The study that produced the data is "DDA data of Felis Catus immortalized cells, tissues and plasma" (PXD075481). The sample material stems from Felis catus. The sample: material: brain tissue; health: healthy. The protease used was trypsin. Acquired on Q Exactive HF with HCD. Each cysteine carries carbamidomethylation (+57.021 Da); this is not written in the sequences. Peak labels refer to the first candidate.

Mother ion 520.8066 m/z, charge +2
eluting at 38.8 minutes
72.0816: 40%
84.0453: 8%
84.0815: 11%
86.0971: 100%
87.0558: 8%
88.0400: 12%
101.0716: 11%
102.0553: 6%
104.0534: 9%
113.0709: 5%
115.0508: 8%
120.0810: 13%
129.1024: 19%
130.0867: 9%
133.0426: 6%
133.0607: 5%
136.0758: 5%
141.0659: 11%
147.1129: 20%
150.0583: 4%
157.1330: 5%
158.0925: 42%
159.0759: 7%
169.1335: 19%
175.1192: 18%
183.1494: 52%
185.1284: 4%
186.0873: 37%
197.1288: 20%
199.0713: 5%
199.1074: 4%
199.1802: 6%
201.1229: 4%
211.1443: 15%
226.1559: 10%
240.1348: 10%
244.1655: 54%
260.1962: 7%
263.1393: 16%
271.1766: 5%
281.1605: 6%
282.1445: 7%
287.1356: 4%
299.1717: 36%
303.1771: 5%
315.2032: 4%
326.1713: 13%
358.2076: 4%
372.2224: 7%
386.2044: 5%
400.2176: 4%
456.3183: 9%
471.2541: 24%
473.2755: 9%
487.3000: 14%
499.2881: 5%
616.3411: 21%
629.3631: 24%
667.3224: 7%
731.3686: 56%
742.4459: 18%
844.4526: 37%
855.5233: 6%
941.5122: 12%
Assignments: y(1) +K 147.1129; y(2) +P 244.1655; y(3) +A 315.2032; y(4) +G 372.2224; y(5) +T 473.2755; y(7) +GV 629.3631; y(8) +L 742.4459; y(9) +L 855.5233; b(2) +NA 186.0873; b(3) +L 299.1717; y(1)-H2O 129.1024; y(1)-NH3 130.0867; y(2)-H2O 226.1559; b(3)-H2O 281.1605; b(3)-NH3 282.1445; a(1) 87.0558; a(2) 158.0925; a(3) 271.1766; int. TG-H2O 141.0659; int. AL-CO 157.1330; int. TG 159.0759; int. AL 185.1284; int. VT 201.1229; immonium V 72.0816; immonium K-NH3 84.0815; immonium L/I 86.0971
Proposed sequence: NALLGVTGAPK
Conf.: 99%
Runners-up: none found
PTMs: none | Monoisotopic mass: 1039.6026 Da | Bonds covered: 8 of 10 | Source protein: ubiquitinyl hydrolase 1 (VCPIP1, A0ABI7WDL8) | Protein positions: 103-113 | Protein's organism: Felis catus | Measured neutral mass: 1039.599 Da
Looks chimeric with: VPLDEALQR (2+), giving y(1) 175.1192; b(2) 197.1288; y(2) 303.1771; y(4) 487.3000; y(5) 616.3411; y(6) 731.3686; y(7) 844.4526